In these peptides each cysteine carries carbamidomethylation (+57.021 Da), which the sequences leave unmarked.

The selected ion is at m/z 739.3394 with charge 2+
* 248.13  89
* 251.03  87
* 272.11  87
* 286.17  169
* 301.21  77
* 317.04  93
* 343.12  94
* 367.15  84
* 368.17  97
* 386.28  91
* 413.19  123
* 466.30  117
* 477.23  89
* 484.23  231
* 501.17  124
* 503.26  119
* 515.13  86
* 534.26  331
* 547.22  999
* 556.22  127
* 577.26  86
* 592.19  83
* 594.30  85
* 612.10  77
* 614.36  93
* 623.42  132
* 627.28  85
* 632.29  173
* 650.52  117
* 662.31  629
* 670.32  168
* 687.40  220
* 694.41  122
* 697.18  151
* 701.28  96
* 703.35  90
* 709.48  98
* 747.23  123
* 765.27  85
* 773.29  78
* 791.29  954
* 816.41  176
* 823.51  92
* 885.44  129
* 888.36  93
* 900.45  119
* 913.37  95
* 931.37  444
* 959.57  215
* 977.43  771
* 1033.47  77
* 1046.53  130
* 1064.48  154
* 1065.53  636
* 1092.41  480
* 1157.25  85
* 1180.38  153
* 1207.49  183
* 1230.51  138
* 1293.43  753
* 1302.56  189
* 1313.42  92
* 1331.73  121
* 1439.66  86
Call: AISNDWEDPMATK
Probability correct: 0.99
Mods: none
Formula: C63H96N16O23S
Monoisotopic mass: 1476.6555 Da
Error: +5.9 ppm
Explained intensity: 55%
Cleavages seen: 9 of 12
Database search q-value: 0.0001
Precursor neutral mass: 1476.664 Da
Order not fixed by the main ion series: A1-I2, P9-A11
Matched peaks: 248.13 y2; 547.22 y5; 662.31 y6; 791.29 y7; 977.43 y8; 1092.41 y9; 1293.43 y11; 272.11 b3; 386.28 b4; 501.17 b5; 687.40 b6; 816.41 b7; 931.37 b8; 1230.51 b11; 1331.73 b12; 301.21 y3-H2O; 773.29 y7-H2O; 368.17 b4-H2O; 484.23 b5-NH3; 670.32 b6-NH3; 913.37 b8-H2O; 1313.42 b12-H2O

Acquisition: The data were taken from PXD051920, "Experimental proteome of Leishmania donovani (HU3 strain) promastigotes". Source organism: Leishmania donovani. Recorded for this sample: strain: HU3; material: promastigote cells; time: mid-logarithmic growth phase; medium: RPMI with 10% fetal bovine serum and hemin. The digesting enzyme was trypsin. Instrument used: LTQ Orbitrap Velos. Expect fragment mass errors of up to 0.5 m/z.